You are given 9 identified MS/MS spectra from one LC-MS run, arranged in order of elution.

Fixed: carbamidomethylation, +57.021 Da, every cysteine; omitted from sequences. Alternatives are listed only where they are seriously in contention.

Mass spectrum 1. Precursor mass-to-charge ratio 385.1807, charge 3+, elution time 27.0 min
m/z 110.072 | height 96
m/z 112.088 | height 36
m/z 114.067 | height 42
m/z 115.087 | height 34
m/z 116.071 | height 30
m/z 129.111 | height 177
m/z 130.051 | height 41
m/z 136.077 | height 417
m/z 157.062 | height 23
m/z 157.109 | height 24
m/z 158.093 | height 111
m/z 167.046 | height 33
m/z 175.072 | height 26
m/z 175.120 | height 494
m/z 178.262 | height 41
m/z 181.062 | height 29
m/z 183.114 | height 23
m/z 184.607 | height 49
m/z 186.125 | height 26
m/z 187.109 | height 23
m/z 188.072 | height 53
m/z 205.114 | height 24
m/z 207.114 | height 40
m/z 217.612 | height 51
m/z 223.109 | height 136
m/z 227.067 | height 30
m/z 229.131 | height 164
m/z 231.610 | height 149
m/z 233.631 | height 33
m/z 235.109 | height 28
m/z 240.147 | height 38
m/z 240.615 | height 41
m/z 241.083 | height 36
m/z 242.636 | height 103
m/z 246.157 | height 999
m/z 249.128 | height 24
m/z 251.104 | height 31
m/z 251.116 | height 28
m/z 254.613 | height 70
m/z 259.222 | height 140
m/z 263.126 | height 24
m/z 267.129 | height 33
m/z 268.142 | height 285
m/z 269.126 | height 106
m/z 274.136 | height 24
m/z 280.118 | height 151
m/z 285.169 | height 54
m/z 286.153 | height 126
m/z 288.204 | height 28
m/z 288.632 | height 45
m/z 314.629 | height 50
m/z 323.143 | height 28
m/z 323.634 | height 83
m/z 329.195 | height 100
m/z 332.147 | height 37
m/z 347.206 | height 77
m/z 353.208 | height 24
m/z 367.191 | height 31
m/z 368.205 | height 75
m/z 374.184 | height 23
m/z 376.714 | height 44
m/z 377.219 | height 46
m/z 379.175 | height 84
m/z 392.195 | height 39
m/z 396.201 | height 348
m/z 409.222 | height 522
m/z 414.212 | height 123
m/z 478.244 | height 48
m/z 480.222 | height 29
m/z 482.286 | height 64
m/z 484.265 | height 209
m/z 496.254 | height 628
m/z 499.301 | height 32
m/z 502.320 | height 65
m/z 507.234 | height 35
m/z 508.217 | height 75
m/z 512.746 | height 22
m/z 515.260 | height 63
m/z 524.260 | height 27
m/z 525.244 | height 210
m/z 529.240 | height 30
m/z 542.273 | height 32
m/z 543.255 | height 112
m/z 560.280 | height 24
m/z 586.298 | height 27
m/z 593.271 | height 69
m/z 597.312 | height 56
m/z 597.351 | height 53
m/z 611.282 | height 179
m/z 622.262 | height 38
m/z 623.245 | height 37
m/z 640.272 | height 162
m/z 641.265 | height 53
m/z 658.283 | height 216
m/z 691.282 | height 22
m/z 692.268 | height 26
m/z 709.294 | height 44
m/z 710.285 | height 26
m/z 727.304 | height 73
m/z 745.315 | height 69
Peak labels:
112.088 R-17 immonium
136.077 Y immonium
157.109 y1-18
158.093 y1-17
175.120 y1
205.114 y3(2+)
207.114 YA-28 internal
223.109 SY-28 internal
229.131 y2-17
235.109 YA internal
246.157 y2
251.104 SY internal
263.126 b4-18(2+)
268.142 b2-18
269.126 b2-17
285.169 RQ internal
286.153 b2
379.175 parent-18(3+)
392.195 y3-17
396.201 b3-18
409.222 y3
414.212 b3
478.244 y4-18
496.254 y4
512.746 y8(2+)
515.260 a4
525.244 b4-18
529.240 RQED internal
543.255 b4
593.271 y5-18
611.282 y5
640.272 b5-18
658.283 b5
727.304 b6-18
745.315 b6
Call: ERQEDSYAR [high, 99%]
Mass error: +3.7 ppm | From protein: UDP-N-acetylglucosamine 1-carboxyvinyltransferase (murA, Q2KCP0) | Location: 71-79 | Species: Rhizobium etli | Order taken from the database: none

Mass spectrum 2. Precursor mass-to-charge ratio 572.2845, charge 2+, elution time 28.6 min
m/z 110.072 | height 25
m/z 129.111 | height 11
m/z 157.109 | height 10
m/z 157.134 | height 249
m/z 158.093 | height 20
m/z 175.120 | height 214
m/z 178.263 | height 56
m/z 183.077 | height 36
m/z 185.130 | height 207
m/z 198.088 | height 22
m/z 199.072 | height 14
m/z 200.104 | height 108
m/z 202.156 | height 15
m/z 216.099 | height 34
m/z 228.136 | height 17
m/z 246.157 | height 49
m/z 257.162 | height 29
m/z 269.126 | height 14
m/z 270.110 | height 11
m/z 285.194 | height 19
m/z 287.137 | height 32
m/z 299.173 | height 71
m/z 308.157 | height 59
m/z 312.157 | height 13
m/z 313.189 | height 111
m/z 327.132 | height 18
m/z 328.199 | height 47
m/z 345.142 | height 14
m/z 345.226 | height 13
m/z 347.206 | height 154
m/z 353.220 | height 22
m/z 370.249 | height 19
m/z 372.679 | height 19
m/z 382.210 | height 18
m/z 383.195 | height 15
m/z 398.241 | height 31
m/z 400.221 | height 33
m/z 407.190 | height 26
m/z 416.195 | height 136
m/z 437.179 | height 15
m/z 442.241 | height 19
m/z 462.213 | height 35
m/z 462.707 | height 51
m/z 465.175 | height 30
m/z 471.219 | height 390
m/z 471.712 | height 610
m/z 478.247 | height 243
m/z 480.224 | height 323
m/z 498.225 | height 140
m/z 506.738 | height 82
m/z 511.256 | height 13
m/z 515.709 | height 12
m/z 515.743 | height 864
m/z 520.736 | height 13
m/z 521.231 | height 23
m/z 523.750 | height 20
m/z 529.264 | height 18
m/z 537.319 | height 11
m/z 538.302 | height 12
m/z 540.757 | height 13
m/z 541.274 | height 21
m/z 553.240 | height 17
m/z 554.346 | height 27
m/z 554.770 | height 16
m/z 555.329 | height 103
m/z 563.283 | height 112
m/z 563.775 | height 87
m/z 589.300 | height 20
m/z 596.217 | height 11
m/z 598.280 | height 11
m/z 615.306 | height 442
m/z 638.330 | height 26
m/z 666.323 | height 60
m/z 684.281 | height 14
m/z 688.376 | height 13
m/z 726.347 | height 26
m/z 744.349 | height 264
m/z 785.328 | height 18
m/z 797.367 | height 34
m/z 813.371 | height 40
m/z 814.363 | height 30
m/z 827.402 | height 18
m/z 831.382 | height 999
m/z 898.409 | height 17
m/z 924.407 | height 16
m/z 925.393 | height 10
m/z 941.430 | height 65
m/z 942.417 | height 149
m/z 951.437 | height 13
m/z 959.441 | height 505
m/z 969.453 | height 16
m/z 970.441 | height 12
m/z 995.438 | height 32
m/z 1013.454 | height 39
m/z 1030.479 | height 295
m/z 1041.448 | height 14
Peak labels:
110.072 H immonium
157.109 y1-18
157.134 a2
158.093 y1-17
175.120 y1
185.130 b2
198.088 QS-18 internal
200.104 AQ internal
216.099 QS internal
246.157 y2
269.126 AQS-18 internal
285.194 a3
287.137 AQS internal
308.157 y5(2+)
313.189 b3
327.132 QSE-18 internal
345.142 QSE internal
347.206 y3
372.679 y6(2+)
382.210 b4-18
383.195 b4-17
400.221 b4
407.190 y7-18(2+)
416.195 y7(2+)
471.219 y8-18(2+)
471.712 y8-17(2+)
478.247 y4
480.224 y8(2+)
506.738 y9-18(2+)
511.256 b5-18
515.743 y9(2+)
529.264 b5
563.283 parent-18(2+)
563.775 parent-17(2+)
598.280 y5-17
615.306 y5
638.330 a6
666.323 b6
744.349 y6
797.367 b7
813.371 y7-18
814.363 y7-17
831.382 y7
898.409 b8
941.430 y8-18
942.417 y8-17
951.437 b9-18
959.441 y8
969.453 b9
1013.454 y9-17
1030.479 y9
Call: IAQSEHMTAR [high, 99%]
Mass error: +3.7 ppm | From protein: NAD kinase (nadK, Q2K9N6) | Location: 228-237 | Species: Rhizobium etli | Order taken from the database: none

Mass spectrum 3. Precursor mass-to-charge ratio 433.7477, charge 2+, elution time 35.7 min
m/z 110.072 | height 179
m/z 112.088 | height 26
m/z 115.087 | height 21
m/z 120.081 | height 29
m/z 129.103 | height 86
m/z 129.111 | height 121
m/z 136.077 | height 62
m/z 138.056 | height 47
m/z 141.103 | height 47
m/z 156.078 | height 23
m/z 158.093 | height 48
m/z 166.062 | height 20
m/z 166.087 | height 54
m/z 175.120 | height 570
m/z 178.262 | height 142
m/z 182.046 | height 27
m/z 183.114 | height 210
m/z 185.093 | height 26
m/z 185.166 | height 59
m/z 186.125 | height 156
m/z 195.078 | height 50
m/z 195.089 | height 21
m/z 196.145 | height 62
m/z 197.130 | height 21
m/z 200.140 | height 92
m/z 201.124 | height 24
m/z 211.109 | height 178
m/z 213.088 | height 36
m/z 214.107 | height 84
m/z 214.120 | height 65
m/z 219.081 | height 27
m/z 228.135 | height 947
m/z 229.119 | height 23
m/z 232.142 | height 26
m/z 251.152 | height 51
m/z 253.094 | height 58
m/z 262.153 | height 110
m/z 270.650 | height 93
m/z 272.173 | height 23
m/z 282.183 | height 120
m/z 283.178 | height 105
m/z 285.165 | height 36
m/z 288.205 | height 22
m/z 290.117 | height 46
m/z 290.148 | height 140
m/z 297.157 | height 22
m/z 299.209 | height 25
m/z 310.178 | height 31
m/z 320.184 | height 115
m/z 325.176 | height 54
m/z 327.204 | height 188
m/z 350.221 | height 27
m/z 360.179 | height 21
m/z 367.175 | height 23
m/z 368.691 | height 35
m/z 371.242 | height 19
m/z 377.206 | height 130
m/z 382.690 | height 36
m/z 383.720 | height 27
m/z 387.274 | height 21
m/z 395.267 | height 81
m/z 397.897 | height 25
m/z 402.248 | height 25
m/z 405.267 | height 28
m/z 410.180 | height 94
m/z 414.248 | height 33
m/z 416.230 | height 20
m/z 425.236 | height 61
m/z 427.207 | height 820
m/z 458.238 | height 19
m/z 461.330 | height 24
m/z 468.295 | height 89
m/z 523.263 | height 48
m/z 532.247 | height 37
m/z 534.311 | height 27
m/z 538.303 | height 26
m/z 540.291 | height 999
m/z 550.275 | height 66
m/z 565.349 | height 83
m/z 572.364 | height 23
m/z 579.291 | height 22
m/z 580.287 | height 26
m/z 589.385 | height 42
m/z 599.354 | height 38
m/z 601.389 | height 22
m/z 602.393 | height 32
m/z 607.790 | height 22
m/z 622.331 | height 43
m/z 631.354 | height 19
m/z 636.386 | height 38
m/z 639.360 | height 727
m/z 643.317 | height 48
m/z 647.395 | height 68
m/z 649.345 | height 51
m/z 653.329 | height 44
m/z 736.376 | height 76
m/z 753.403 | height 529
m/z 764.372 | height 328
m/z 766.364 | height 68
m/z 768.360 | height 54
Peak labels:
110.072 H immonium
112.088 R-17 immonium
158.093 y1-17
175.120 y1
186.125 NV-28 internal
200.140 a2
211.109 b2-17
214.120 NV internal
228.135 b2
251.152 IH internal
253.094 HD internal
270.650 y4(2+)
290.148 y2
299.209 a3
310.178 b3-17
320.184 y5(2+)
327.204 b3
350.221 VIH internal
368.691 y6-17(2+)
377.206 y6(2+)
410.180 y3-17
425.236 parent-17(2+)
427.207 y3
523.263 y4-17
540.291 y4
622.331 y5-17
639.360 y5
736.376 y6-17
753.403 y6
Call: LNVIHDR [high, 99%]
Mass error: +4.4 ppm | From protein: Ferredoxin oxidase protein (RHE_PD00292, Q8KLH4) | Location: 405-411 | Species: Rhizobium etli | Order taken from the database: none
Probable second peptide in the scan: ETAPPPVR, charge 2, m/z 433.74; its peaks: y3 371.242, y4 468.295, y5 565.349, y6 636.386

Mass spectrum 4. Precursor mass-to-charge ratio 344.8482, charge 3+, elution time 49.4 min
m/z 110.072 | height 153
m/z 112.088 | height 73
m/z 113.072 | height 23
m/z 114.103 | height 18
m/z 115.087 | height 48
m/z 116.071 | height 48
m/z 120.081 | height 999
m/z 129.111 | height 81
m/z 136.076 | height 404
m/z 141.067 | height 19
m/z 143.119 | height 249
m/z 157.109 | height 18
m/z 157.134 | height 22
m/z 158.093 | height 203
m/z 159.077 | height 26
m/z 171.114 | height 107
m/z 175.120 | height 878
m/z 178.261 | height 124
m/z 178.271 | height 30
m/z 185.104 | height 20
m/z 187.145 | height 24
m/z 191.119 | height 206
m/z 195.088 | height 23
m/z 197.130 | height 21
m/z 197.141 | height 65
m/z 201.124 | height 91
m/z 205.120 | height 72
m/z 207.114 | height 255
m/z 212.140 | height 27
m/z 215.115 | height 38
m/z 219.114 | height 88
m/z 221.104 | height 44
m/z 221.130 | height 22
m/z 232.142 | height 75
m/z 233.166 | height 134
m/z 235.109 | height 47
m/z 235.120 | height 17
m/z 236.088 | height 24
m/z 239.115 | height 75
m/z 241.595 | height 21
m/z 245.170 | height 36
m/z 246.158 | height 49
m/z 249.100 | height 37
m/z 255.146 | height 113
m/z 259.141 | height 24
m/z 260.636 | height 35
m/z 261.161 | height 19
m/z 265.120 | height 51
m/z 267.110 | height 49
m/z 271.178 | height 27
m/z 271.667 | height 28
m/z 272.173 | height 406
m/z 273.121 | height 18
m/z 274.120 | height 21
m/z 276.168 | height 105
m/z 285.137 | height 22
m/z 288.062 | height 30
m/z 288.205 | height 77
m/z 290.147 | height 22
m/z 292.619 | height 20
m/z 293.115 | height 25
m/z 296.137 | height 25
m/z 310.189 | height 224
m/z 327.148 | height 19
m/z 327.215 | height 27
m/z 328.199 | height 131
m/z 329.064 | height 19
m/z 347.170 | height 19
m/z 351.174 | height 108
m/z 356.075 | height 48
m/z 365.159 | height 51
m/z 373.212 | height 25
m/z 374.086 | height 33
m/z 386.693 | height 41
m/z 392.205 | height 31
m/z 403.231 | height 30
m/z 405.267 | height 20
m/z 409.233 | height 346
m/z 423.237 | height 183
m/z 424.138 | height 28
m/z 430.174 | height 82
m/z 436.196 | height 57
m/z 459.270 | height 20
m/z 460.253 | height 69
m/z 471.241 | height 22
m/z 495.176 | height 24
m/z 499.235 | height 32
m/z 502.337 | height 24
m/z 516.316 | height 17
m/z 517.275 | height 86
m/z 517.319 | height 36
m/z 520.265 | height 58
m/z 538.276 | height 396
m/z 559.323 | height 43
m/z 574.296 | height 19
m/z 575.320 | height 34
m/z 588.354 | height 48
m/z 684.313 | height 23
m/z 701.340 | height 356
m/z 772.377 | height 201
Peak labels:
110.072 H immonium
112.088 R-17 immonium
120.081 F immonium
136.076 Y immonium
157.109 y1-18
158.093 y1-17
175.120 y1
191.119 FA-28 internal
205.120 y3(2+)
207.114 AY-28 internal
219.114 FA internal
233.166 a2
235.109 AY internal
235.120 HP internal
239.115 EH-28 internal
249.100 EH-18 internal
255.146 y2-17
260.636 y4-18(2+)
261.161 b2
265.120 YE-28 internal
267.110 EH internal
272.173 y2
293.115 YE internal
351.174 y5(2+)
386.693 y6(2+)
392.205 y3-17
409.233 y3
430.174 YEH internal
520.265 y4-18
538.276 y4
684.313 y5-17
701.340 y5
772.377 y6
Call: LFAYEHPR [high, 99%]
Mass error: +3.8 ppm | From protein: Uroporphyrinogen decarboxylase (hemE, Q2K2R7) | Location: 142-149 | Species: Rhizobium etli | Order taken from the database: L1-F2

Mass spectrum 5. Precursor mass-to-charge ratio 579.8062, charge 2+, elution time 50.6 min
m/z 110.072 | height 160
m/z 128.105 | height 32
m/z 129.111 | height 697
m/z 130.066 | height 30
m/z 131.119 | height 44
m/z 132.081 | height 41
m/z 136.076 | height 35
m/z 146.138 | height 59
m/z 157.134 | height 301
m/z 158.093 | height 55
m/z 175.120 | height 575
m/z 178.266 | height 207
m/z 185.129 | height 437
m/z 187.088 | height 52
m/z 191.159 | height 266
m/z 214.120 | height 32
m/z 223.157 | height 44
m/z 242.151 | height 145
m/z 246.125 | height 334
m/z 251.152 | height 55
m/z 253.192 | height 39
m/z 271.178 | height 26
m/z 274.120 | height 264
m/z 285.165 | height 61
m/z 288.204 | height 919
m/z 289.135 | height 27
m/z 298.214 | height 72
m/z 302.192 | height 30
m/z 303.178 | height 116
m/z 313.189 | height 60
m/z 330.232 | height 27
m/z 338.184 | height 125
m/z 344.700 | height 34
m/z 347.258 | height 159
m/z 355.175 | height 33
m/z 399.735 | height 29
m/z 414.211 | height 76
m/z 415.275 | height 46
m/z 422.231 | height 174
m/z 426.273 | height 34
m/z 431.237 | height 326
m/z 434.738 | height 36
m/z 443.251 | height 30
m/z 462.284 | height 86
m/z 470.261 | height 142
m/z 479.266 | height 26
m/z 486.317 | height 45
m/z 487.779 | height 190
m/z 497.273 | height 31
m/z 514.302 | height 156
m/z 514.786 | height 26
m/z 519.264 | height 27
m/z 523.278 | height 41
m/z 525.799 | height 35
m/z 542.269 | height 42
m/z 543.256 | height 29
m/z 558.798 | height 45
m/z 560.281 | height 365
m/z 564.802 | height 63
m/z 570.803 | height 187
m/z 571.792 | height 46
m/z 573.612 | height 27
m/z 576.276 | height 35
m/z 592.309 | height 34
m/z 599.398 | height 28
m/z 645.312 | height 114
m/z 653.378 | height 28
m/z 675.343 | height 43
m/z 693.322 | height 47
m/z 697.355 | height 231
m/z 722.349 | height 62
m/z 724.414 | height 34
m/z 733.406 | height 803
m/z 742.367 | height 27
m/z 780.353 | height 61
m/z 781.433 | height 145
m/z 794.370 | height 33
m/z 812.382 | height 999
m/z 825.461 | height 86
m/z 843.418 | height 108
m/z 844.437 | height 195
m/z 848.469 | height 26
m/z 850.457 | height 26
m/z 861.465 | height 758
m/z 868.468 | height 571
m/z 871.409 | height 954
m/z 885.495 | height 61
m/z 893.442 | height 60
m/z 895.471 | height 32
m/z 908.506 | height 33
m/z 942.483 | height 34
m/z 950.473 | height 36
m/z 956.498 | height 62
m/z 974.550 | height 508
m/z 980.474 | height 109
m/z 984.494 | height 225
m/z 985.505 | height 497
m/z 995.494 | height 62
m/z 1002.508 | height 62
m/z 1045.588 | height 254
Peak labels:
158.093 y1-17
175.120 y1
246.125 a2
271.178 y2-17
274.120 b2
288.204 y2
399.735 y7(2+)
434.738 y8-17(2+)
443.251 y8(2+)
497.273 y4-17
514.302 y4
570.803 parent-18(2+)
645.312 b6
653.378 y5-17
724.414 y6-17
742.367 b7
781.433 y7-17
843.418 a8
868.468 y8-17
871.409 b8
885.495 y8
956.498 a9
984.494 b9
Call: SWSGARPELR [high, 99%]
Mass error: +3.2 ppm | From protein: Nodulation protein A (nodA, P24154) | Location: 47-56 | Species: Rhizobium etli | Order taken from the database: S1-W2, G4-R6

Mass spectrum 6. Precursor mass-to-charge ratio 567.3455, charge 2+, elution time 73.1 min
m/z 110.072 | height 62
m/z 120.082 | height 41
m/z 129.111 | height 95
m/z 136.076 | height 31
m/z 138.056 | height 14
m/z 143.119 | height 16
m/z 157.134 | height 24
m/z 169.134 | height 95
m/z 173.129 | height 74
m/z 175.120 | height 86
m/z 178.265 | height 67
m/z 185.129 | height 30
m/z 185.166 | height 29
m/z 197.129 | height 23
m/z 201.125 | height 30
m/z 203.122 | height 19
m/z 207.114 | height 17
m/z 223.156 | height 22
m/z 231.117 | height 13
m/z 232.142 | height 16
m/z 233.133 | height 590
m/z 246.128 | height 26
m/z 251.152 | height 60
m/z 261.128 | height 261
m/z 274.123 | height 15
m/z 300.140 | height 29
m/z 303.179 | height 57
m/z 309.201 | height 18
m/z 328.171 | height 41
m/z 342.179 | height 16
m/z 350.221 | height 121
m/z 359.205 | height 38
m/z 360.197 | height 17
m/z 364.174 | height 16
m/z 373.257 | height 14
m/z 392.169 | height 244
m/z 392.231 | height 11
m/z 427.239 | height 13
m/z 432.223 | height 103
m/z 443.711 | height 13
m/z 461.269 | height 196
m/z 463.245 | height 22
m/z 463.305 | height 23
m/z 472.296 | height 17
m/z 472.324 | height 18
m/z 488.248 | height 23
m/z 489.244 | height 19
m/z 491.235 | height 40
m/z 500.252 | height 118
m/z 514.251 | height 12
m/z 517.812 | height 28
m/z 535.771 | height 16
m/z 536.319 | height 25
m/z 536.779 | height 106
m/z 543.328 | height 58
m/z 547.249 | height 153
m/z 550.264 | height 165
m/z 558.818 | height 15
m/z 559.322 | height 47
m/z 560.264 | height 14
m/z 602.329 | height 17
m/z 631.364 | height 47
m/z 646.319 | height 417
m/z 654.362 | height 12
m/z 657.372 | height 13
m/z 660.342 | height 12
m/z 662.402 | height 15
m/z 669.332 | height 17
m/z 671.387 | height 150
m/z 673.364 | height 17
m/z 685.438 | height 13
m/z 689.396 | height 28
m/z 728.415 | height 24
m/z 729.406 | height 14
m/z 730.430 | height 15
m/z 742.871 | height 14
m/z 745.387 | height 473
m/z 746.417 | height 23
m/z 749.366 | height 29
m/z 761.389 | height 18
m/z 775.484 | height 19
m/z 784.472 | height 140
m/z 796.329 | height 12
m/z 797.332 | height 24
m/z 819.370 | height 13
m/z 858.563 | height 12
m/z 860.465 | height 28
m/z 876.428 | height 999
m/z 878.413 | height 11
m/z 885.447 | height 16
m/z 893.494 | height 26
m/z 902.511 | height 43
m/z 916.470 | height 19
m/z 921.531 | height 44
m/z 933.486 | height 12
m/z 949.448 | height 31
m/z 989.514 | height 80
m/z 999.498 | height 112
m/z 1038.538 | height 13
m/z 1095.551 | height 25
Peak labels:
110.072 H immonium
175.120 y1
185.166 a2
342.179 y3-17
350.221 b3
359.205 y3
461.269 y8(2+)
463.305 b4
517.812 y9(2+)
543.328 y5
654.362 y6-17
662.402 b6
671.387 y6
775.484 b7
784.472 y7
921.531 y8
Call: VLHLQALPSR [high, 99%]
Mass error: +4.2 ppm | From protein: Probable ABC transporter protein, ATP-binding and permease domains (RHE_CH04032, Q2K310) | Location: 582-591 | Species: Rhizobium etli | Order taken from the database: P8-S9

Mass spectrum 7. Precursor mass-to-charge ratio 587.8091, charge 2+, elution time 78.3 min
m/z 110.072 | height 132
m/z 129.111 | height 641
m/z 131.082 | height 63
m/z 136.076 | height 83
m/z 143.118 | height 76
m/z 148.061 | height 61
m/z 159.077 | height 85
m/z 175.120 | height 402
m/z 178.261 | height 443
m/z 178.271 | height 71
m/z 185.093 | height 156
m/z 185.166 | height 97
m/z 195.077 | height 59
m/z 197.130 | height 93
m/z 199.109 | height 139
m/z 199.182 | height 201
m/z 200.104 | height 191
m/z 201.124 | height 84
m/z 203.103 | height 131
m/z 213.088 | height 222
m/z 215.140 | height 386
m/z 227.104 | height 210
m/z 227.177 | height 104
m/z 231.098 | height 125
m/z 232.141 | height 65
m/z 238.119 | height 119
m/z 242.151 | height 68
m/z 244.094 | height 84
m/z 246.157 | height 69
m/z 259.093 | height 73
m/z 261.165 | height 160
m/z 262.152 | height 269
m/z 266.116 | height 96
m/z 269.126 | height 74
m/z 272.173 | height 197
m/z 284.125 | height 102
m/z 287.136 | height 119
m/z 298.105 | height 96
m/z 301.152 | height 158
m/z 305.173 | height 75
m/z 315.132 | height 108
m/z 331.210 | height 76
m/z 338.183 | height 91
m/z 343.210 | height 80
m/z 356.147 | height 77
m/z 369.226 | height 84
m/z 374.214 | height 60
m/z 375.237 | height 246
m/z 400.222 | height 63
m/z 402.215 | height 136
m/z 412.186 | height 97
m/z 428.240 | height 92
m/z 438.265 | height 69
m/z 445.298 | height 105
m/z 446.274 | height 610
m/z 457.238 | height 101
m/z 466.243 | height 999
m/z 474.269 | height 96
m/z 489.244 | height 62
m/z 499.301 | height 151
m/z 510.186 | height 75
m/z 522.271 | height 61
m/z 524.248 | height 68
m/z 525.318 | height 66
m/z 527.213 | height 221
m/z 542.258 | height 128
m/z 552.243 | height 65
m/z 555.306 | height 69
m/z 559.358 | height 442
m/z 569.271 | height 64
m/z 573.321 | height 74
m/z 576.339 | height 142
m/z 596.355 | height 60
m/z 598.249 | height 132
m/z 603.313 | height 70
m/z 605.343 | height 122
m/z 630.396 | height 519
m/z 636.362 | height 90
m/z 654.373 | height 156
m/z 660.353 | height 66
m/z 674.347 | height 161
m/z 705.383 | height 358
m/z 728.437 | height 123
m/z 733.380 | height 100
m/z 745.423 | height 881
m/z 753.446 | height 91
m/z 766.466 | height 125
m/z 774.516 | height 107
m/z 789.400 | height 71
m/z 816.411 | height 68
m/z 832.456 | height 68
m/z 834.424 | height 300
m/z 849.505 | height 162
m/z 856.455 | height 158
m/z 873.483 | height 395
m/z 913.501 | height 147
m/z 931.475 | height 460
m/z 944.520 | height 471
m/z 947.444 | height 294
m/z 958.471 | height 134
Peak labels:
175.120 y1
203.103 a2
213.088 b2-18
231.098 b2
262.152 y2
284.125 b3-18
301.152 TAQ internal
315.132 AQD internal
375.237 y3
412.186 b4-18
428.240 y8-18(2+)
446.274 y4
527.213 b5-18
559.358 y5
598.249 b6-18
630.396 y6
745.423 y7
856.455 y8-17
873.483 y8
944.520 y9
Call: ETAQDALALSR [high, 99%]
Mass error: +4.0 ppm | From protein: histidine kinase (RHE_CH03609, Q2K472) | Location: 50-60 | Species: Rhizobium etli | Order taken from the database: E1-T2

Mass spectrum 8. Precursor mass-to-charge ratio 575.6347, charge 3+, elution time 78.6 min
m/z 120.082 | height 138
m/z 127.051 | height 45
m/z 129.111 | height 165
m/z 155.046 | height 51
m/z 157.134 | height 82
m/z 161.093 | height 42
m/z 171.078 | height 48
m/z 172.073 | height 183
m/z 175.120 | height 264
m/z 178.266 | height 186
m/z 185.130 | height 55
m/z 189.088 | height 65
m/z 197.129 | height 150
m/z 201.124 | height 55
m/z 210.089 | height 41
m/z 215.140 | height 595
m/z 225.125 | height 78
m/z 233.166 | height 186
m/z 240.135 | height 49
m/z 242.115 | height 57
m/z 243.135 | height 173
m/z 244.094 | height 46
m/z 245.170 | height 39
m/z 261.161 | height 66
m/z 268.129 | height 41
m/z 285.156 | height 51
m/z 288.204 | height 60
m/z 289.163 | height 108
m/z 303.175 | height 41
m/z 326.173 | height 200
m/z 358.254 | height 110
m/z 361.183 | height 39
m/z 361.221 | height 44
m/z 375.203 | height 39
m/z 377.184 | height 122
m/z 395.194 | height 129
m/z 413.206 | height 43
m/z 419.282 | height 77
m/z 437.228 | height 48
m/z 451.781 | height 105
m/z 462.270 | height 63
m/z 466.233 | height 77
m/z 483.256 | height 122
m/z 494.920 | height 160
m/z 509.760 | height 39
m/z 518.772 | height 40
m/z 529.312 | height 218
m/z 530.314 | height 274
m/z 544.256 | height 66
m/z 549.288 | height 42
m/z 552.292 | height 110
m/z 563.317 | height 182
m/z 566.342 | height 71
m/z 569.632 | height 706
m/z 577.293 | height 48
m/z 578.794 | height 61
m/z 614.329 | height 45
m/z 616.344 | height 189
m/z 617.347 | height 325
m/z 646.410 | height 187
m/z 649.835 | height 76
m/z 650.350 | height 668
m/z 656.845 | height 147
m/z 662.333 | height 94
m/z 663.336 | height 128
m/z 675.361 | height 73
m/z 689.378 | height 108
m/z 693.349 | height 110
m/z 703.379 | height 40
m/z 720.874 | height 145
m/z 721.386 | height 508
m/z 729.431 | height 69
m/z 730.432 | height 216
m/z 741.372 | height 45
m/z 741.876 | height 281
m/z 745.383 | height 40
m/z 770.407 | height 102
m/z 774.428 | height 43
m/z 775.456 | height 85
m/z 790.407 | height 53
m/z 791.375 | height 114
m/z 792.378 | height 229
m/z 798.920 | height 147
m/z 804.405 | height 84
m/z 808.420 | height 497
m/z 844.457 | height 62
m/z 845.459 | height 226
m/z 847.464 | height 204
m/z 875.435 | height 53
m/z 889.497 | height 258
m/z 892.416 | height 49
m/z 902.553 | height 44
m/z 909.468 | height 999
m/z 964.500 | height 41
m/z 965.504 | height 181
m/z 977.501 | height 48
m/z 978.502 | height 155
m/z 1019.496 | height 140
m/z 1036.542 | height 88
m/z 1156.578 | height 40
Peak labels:
175.120 y1
268.129 b3-17
285.156 b3
509.760 b10-18(2+)
552.292 b5-17
569.632 parent-18(3+)
578.794 y10(2+)
656.845 y11(2+)
689.378 y5
720.874 y12(2+)
770.407 y13(2+)
790.407 y14-17(2+)
798.920 y14(2+)
804.405 y6
875.435 y7
1019.496 b10-17
1156.578 y10
Call: QGVQRPPSADLNTWR [high, 99%]
Mass error: +4.0 ppm | From protein: Hypothetical conserved protein (RHE_CH01997, Q2K8Q4) | Location: 191-205 | Species: Rhizobium etli | Order taken from the database: P6-S8, L11-W14

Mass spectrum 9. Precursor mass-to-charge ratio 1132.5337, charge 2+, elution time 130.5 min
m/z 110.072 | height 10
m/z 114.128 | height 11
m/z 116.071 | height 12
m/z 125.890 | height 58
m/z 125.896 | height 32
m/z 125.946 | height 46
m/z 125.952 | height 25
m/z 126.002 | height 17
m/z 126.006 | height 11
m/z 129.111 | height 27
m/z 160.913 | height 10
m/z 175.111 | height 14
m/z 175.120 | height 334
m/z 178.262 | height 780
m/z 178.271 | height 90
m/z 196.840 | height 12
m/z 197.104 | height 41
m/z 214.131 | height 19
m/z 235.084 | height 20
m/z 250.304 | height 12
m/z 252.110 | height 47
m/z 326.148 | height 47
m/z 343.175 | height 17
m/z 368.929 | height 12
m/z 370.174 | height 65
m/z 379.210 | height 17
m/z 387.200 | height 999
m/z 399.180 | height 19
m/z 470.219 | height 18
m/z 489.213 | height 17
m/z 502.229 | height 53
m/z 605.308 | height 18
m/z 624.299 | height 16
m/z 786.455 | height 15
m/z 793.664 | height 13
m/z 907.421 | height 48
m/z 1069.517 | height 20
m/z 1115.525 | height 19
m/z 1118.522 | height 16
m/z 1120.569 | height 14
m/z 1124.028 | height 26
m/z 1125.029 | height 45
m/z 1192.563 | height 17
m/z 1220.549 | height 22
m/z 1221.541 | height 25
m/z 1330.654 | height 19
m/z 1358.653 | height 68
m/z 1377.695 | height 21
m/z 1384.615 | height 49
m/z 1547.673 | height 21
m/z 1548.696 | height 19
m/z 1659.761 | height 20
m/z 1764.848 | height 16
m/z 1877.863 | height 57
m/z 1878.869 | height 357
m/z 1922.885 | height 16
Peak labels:
175.120 y1
197.104 b2-17
214.131 b2
326.148 b3-17
343.175 b3
370.174 y3-17
387.200 y3
489.213 b4-17
502.229 y4
605.308 b5
907.421 y7
1124.028 parent-17(2+)
1220.549 y10
1659.761 y13
1877.863 b15
Call: GREYVLYYSPELYEDPDR [fairly high, 90%]
Mass error: +4.2 ppm | From protein: Outer membrane protein, OmpA family (RHE_CH02417, Q2K7J1) | Location: 531-548 | Species: Rhizobium etli | Order taken from the database: G1-R2, Y4-V5, L6-Y8, S9-E11, L12-E14, P16-D17

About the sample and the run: The sample was taken from Rhizobium etli CFN 42. Experimental condition: strain: CFN42; material: bacteroids from root nodules; setting: symbiosis with Phaseolus vulgaris; time: 18 days post-inoculation. Peptides were generated by digestion with trypsin. The instrument in this experiment was LTQ; ions were fragmented by HCD.